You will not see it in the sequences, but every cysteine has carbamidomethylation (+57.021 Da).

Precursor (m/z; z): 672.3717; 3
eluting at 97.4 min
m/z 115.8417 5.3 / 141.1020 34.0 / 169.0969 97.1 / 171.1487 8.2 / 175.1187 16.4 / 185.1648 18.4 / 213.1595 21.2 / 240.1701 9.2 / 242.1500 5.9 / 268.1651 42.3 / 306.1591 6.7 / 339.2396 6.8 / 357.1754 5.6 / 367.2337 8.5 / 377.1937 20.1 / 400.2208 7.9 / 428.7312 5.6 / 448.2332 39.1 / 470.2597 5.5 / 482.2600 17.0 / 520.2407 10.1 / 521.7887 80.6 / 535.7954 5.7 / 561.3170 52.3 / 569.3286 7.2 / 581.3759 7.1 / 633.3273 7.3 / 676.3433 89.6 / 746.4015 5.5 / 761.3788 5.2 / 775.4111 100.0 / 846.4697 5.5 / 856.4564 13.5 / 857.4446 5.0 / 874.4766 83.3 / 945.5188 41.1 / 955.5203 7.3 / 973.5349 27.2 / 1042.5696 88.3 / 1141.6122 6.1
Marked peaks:
175.1187 → y1+
306.1591 → y2+
377.1937 → y3+
448.2332 → y4+
561.3170 → y5+
676.3433 → y6+
775.4111 → y7+
945.5188 → y9+
1042.5696 → y10+
521.7887 → y10++
213.1595 → b2+
569.3286 → b5+
973.5349 → b9+
856.4564 → b8-H2O+
857.4446 → b8-NH3+
955.5203 → b9-H2O+
185.1648 → a2+
141.1020 → int(PA-CO)
169.0969 → int(PA)
242.1500 → int(LQ)
268.1651 → int(VPA)
357.1754 → int(LQD)
367.2337 → int(VPAV)
470.2597 → int(LLQD)
482.2600 → int(PAVVD)
Assignment: VLLQDFTGVPAVVDLAAMR
Reliability: 99%
Mods: none | Chemical formula: C91H151N23O26S | Monoisotopic mass: 2014.0921 Da | Precursor mass error: +0.6 ppm | Intensity explained: 83% | Cleavages seen: 11 of 18 | Organism: Marchantia polymorpha | Precursor neutral mass: 2014.093 Da | Order taken from the database: V1-L2, L3-D5, F6-V9, A11-V12

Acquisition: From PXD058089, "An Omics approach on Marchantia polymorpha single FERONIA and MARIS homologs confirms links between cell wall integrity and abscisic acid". Sample origin: Marchantia polymorpha. Conditions of this sample: run type: fraction series; material: thallus with rhizoids; pooled conditions: Tak-1, Tak-2, Mpfer-1, Mpmri-1; extract: strong cation exchange fractionation; fraction: SCX fraction 8. For digestion, trypsin was used. The instrument in this experiment was Q Exactive Plus; ions were fragmented by HCD.